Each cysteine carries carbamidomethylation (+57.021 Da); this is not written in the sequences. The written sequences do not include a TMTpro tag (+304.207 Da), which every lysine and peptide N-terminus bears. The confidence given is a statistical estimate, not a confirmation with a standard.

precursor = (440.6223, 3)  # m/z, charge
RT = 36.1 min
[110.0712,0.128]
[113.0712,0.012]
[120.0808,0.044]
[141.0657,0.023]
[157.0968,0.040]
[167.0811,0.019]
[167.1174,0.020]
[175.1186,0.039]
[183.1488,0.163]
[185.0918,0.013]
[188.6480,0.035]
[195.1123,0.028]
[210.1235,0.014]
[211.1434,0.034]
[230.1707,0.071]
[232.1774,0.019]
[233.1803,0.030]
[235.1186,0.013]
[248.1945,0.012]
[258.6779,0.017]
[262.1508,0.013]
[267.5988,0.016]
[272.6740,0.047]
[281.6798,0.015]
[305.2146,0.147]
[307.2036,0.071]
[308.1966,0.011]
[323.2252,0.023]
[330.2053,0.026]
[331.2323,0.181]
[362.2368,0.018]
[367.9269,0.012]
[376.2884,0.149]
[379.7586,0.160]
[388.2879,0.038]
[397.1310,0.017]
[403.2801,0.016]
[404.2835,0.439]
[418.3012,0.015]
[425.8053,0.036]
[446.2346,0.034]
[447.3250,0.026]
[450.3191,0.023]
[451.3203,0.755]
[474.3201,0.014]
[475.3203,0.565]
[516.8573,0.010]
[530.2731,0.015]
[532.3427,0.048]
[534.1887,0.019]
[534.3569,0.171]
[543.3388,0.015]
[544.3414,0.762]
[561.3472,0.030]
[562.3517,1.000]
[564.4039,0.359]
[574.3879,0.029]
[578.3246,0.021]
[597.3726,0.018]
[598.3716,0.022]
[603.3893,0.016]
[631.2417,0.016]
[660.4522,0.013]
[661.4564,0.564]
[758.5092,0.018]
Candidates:
* VASPPIK (99%)
Modifications: only the fixed ones
Molecular formula: C49[13C]14H108N10[15N]4O15
Calculated monoisotopic mass: 1318.8470 Da
Precursor mass error: -1.4 ppm
Bonds covered: 6 of 6
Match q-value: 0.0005
Peak annotations: internal-SP-CO = 157.0968 | internal-SP-H2O = 167.0811 | internal-PP-CO = 167.1174 | internal-PI-CO = 183.1488 | internal-SP = 185.0918 | internal-PP = 195.1123 | internal-PI = 211.1434 | tag ion = 305.2146 | internal-PPI = 308.1966 | y3++ = 331.2323 | a1 = 376.2884 | y4++ = 379.7586 | b1 = 404.2835 | a2 = 447.3250 | y1 = 451.3203 | b2 = 475.3203 | a3 = 534.3569 | b3-H2O = 544.3414 | b3 = 562.3517 | y2 = 564.4039 | y3 = 661.4564 | y4 = 758.5092

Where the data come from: The sample originates from Homo sapiens. The sample: material: cells. Digestion enzyme: trypsin. Fragmentation was done with HCD.